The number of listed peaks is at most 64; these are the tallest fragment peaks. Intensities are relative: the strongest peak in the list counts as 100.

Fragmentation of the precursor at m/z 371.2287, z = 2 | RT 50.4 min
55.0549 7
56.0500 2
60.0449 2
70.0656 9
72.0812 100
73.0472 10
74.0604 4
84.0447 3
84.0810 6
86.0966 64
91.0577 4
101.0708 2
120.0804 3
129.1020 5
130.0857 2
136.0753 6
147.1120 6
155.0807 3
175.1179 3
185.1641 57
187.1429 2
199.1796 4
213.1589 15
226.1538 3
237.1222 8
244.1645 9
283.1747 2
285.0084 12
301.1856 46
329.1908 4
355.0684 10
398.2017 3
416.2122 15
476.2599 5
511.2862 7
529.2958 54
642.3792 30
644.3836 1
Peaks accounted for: 147.11 (y1), 244.16 (y2), 301.19 (y3), 416.21 (y4), 529.30 (y5), 642.38 (y6), 213.16 (b2), 129.10 (y1-H2O), 130.09 (y1-NH3), 226.15 (y2-H2O), 283.17 (y3-H2O), 398.20 (y4-H2O), 511.29 (y5-H2O), 185.16 (a2), 155.08 (int(GP)), 70.07 (immonium P), 72.08 (immonium V), 84.08 (immonium K-NH3), 86.10 (immonium L/I)
Possible identities:
1) VLIDGPK, very strong, 99%
Mods: none
Elemental formula: C34H60N8O10
Calculated mass: 740.4432 Da
Mass error: -0.5 ppm
Explained intensity: 83%
Bond coverage: 6 of 6
Precursor neutral mass: 740.443 Da
Order not fixed by the main ion series: none

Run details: Sample source (organism): Saccharomyces cerevisiae. Sample details: material: whole cell lysate, affinity pulldown eluate; medium: YPD; time: mid-exponential phase. Digestion protease: trypsin. MS used: Q Exactive.